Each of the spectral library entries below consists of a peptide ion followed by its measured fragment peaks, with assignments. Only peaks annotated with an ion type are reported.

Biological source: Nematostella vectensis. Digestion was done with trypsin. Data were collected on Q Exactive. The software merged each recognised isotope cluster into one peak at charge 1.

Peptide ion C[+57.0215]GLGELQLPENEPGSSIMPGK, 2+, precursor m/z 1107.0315
```text
204.134 <595> y2
218.059 <526> b2
242.150 <363> int LQ
300.156 <406> int LGE
301.187 <4702> y3
331.143 <1271> b3
432.228 <1350> y4
470.189 <539> int PENE
489.211 <324> a5
499.196 <380> b5-H2O
517.208 <1069> b5
573.272 <575> int PGSSIM
602.298 <540> a6
612.282 <504> b6-H2O
630.293 <880> b6
632.346 <349> y6
740.341 <505> b7-H2O
741.328 <702> b7-NH3
758.350 <1470> b7
843.443 <559> a8
853.425 <627> b8-H2O
854.414 <875> b8-NH3
871.433 <2219> b8
873.448 <3281> y9
1002.494 <452> y10
1116.532 <681> y11
1324.610 <926> y13-H2O
1340.621 <315> b12
1342.630 <10000> y13
1455.712 <2301> y14
1566.746 <772> y15-NH3
1583.775 <685> y15
1696.860 <696> y16
```
Probability: 99%

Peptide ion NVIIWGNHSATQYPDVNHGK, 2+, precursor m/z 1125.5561
```text
186.123 <1482> a2
195.087 <134> int HG
204.135 <274> y2
214.118 <2661> b2
252.109 <372> int NH
299.206 <137> a3
300.173 <150> int IW
323.182 <120> y3-H2O
327.202 <3872> b3
341.193 <826> y3
426.201 <114> int PDVN
438.211 <319> y4-NH3
440.288 <740> b4
455.236 <868> y4
537.278 <118> y5-NH3
554.304 <807> y5
563.258 <131> int PDVNH
626.364 <123> b5
727.336 <126> y13^2
749.355 <360> y7-NH3
766.384 <2642> y7
905.917 <776> y16^2
929.445 <964> y8
934.489 <514> b8
962.452 <385> y17^2
1021.517 <280> b9
1023.991 <119> b18^2
1040.470 <131> y9-NH3
1092.566 <157> b10
1158.554 <703> y10
1229.593 <612> y11
1316.612 <507> y12
1321.664 <272> b12
1453.670 <326> y13
1484.728 <1171> b13
1624.735 <679> y15
1696.819 <334> b15
1793.795 <200> y16-NH3
1810.832 <1334> y16
2036.990 <717> y18
2250.091 <10000> precursor
```
Probability: 99%

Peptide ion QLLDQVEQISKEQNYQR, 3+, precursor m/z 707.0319
```text
175.119 <753> y1
201.123 <547> int IS
214.155 <671> a2
228.135 <414> int QV
229.118 <401> int LD
240.097 <337> int EQ-H2O
242.150 <591> b2
244.092 <333> int DQ
258.108 <385> int EQ
292.130 <298> int YQ
357.176 <539> int LDQ
580.291 <533> y4
837.390 <857> y6
936.473 <453> b8-H2O
965.473 <367> y7
1052.512 <1696> y8
1276.633 <379> y10-NH3
1394.726 <1255> b12-NH3
1411.732 <10000> b12
1422.693 <1054> y11
1521.772 <767> y12
1632.803 <614> y13-NH3
1649.825 <638> y13
1764.846 <1781> y14
1877.934 <1709> y15
```
Probability: 99%

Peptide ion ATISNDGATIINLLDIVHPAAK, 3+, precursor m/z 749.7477
```text
173.092 <3355> b2
200.139 <1841> y2-H2O
201.123 <5835> y2-NH3
268.166 <4250> b3-H2O
386.240 <10000> y4
456.244 <2066> int NLLD
523.298 <4984> y5
622.370 <2563> y6
735.456 <2890> y7
850.479 <9277> y8
926.458 <2330> b10-H2O
963.565 <7412> y9
1076.641 <2530> y10
1190.690 <8407> y11
1303.772 <7129> y12
1517.911 <2643> y14
1962.047 <8537> y19
```
Probability: 99%